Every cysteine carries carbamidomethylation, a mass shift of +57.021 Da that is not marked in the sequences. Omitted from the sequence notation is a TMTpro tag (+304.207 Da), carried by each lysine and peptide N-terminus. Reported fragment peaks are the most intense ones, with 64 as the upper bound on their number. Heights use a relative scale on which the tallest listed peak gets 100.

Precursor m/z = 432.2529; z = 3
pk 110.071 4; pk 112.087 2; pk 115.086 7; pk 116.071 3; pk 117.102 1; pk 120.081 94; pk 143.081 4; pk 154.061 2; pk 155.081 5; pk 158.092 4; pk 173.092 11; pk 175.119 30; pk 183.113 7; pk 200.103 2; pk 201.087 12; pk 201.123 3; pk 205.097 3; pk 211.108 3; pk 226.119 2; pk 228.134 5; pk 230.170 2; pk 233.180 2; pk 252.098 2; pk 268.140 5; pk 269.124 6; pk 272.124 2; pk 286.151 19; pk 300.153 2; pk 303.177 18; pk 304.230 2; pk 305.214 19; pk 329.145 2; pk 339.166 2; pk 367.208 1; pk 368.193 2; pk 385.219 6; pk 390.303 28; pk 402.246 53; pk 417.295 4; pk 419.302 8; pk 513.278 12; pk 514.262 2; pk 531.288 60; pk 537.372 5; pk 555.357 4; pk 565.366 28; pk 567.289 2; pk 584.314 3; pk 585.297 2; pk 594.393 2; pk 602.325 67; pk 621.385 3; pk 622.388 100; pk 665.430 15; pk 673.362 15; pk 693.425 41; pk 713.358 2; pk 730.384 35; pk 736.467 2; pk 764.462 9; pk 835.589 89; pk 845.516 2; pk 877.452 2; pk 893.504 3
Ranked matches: {"LFGAAEVQR": "firm"}
Modified residues: only the fixed ones; Monoisotopic mass: 1293.7366 Da; Mass error: +0.2 ppm; Explained intensity: 81%; Bonds covered: 8 of 8; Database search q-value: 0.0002; Stretches of unproven order: none
Assigned peaks:
pk 110.071 4 = unknown; pk 112.087 2 = imm R-17; pk 115.086 7 = int. AA-28; pk 116.071 3 = unknown; pk 117.102 1 = unknown; pk 120.081 94 = imm F; pk 143.081 4 = int. AA; pk 154.061 2 = unknown; pk 155.081 5 = unknown; pk 158.092 4 = y1-17; pk 173.092 11 = int. AE-28; pk 175.119 30 = y1; pk 183.113 7 = unknown; pk 200.103 2 = int. GAA; pk 201.087 12 = int. AE; pk 201.123 3 = unknown; pk 205.097 3 = int. FG; pk 211.108 3 = unknown; pk 226.119 2 = unknown; pk 228.134 5 = int. VQ; pk 230.170 2 = unknown; pk 233.180 2 = unknown; pk 252.098 2 = unknown; pk 268.140 5 = unknown; pk 269.124 6 = unknown; pk 272.124 2 = int. AAE; pk 286.151 19 = y2-17; pk 300.153 2 = int. AEV; pk 303.177 18 = y2; pk 304.230 2 = unknown; pk 305.214 19 = tag ion; pk 329.145 2 = int. GAAE; pk 339.166 2 = unknown; pk 367.208 1 = unknown; pk 368.193 2 = unknown; pk 385.219 6 = y3-17; pk 390.303 28 = a1; pk 402.246 53 = y3; pk 417.295 4 = unknown; pk 419.302 8 = unknown; pk 513.278 12 = y4-18; pk 514.262 2 = y4-17; pk 531.288 60 = y4; pk 537.372 5 = a2; pk 555.357 4 = unknown; pk 565.366 28 = b2; pk 567.289 2 = unknown; pk 584.314 3 = y5-18; pk 585.297 2 = y5-17; pk 594.393 2 = a3; pk 602.325 67 = y5; pk 621.385 3 = unknown; pk 622.388 100 = b3; pk 665.430 15 = a4; pk 673.362 15 = y6; pk 693.425 41 = b4; pk 713.358 2 = y7-17; pk 730.384 35 = y7; pk 736.467 2 = a5; pk 764.462 9 = b5; pk 835.589 89 = unknown; pk 845.516 2 = unknown; pk 877.452 2 = y8; pk 893.504 3 = b6

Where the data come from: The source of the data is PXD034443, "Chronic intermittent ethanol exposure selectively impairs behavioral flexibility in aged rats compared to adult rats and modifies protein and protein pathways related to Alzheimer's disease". The biological material was derived from Rattus norvegicus. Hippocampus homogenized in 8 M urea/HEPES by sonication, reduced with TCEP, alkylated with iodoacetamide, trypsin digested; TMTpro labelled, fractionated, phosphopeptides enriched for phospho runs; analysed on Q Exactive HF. Recorded for this sample: material: hippocampus; time: aged (70 weeks old at start); tmt mix: ethanol gavage and water gavage rats; fraction: 10. The peptides result from digestion with trypsin. MS/MS acquired on Q Exactive HF.